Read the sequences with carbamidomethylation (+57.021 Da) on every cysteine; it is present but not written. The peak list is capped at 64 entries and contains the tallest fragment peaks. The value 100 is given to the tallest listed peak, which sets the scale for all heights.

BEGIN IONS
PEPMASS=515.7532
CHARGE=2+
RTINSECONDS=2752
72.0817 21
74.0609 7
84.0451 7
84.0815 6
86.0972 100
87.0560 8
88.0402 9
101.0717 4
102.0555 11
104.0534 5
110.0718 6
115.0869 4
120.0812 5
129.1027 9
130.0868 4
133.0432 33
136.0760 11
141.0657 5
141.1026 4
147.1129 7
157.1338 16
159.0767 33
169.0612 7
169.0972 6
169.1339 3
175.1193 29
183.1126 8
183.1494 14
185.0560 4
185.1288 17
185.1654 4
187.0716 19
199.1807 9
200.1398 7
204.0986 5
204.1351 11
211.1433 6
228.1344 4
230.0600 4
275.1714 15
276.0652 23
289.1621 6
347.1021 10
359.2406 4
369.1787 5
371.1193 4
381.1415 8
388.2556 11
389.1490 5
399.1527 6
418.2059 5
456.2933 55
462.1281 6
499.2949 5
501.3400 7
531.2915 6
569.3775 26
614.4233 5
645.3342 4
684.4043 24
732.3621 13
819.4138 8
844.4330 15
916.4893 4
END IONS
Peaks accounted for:
y1: 175.1193
y3: 359.2406
y4: 456.2933
y5: 569.3775
y6: 684.4043
y7: 844.4330
b2: 187.0716
b3: 347.1021
b4: 462.1281
b2-18: 169.0612
a1: 88.0402
a2: 159.0767
internal PA-28: 141.1026
internal AL-28: 157.1338
internal PA: 169.0972
internal LP-28: 183.1494
internal AL: 185.1288
internal LP: 211.1433
internal CD: 276.0652
internal CDL: 389.1490
immonium L/I: 86.0972
immonium C(cam): 133.0432
Peptide: DACDLPALR
Assignment confidence: near certain, 99%
Formula: C42H71N13O15S
Calculated monoisotopic mass: 1029.4913 Da
Precursor error: +0.5 ppm
Bond coverage: 6 of 8
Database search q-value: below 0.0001
Protein: Indole-3-glycerol phosphate synthase (trpC, A1B3Y7)
Protein positions: 110-118
Organism: Paracoccus denitrificans
Neutral mass: 1029.492 Da
Stretches of unproven order: D1-A2, A7-L8

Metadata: Derived from Paracoccus denitrificans PD1222. Recorded for this sample: strain: PD1222; material: cells; time: mid-exponential phase; extract: SDS lysate, tryptic peptides (SP3). Proteolysis was carried out with trypsin. Mass spectrometer used: Q Exactive.